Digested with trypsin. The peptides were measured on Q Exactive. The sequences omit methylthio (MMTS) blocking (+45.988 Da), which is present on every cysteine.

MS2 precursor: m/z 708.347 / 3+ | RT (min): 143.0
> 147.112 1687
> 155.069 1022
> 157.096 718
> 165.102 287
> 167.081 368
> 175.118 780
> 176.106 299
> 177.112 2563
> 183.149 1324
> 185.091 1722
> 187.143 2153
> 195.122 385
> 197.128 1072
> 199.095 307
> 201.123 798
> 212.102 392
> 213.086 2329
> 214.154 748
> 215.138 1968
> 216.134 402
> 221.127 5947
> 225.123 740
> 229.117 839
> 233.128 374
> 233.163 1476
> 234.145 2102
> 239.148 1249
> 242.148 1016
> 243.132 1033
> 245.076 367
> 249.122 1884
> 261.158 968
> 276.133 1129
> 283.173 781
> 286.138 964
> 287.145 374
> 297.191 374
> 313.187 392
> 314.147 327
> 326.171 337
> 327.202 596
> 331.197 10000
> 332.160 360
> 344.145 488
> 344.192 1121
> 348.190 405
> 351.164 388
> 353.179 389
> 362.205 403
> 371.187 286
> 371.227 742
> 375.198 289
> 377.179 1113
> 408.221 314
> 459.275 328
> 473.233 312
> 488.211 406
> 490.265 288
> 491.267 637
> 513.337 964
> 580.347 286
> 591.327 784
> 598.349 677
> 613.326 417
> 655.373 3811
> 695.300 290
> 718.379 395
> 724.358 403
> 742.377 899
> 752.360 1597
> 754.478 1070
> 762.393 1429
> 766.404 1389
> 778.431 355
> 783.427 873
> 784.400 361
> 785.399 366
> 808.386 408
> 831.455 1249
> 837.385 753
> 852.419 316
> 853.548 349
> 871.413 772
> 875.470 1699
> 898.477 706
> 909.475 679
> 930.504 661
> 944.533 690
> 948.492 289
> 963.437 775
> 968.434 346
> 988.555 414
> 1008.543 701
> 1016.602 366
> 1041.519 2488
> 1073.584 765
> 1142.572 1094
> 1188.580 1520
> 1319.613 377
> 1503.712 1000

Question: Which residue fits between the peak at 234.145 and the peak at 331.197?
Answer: Delta = 97.052; match: proline (P) (residue mass 97.053).

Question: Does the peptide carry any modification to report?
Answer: No, nothing to report.

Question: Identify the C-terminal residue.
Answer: K (lysine).

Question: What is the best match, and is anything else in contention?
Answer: FLTFVEDEPDFQGGPIPSK
Assignment confidence: 99%

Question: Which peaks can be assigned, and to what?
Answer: 147.112 y1; 157.096 y3-H2O^2; 212.102 int. GGP; 216.134 y2-H2O; 233.163 a2; 234.145 y2; 261.158 b2; 313.187 y3-H2O; 331.197 y3; 344.145 int. VED; 344.192 b3-H2O; 348.190 int. TFV; 362.205 b3; 488.211 int. PDFQ; 491.267 b4-H2O; 580.347 y6-H2O; 598.349 y6; 655.373 y7; 766.404 y8-NH3; 783.427 y8; 852.419 b7; 930.504 y9; 963.437 b8-H2O; 1142.572 y11

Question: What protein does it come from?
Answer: Y' element ATP-dependent helicase YJL225C (YJL225C, P40889), residues 87 to 105 (other genes whose proteins hold it: 13).